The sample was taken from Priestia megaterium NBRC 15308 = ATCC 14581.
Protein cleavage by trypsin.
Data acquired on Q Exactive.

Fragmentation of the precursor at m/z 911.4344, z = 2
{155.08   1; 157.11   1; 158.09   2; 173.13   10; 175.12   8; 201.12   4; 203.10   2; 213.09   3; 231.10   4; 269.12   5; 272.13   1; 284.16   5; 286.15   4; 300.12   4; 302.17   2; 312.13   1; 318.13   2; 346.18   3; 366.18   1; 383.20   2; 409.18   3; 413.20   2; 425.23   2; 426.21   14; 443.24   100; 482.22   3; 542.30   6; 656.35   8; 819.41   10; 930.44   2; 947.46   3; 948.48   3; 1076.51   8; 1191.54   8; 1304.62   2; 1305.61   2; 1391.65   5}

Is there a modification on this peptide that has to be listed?
The answer is no.

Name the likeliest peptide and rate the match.
SLTESLDEQYNVPGNR - 99%

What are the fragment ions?
ion	m/z
y1+	175.12
y3+	346.18
y4+	443.24
y5+	542.30
y6+	656.35
y7+	819.41
y9+	1076.51
y10+	1191.54
y11+	1304.62
y12+	1391.65
b2+	201.12
b3+	302.17
y1-H2O+	157.11
y1-NH3+	158.09
y2-NH3+	272.13
y4-H2O+	425.23
y4-NH3+	426.21
y8-NH3+	930.44
b3-H2O+	284.16
b4-H2O+	413.20
a2+	173.13
internal PG	155.08
internal TE-CO	203.10
internal TE-H2O	213.09
internal TE	231.10
internal PGN	269.12
internal TES-H2O	300.12
internal TES	318.13

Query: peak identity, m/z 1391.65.
Peak m/z 1391.65 -> y12+: the last 12 residues (SLDEQYNVPGNR), charge 1+.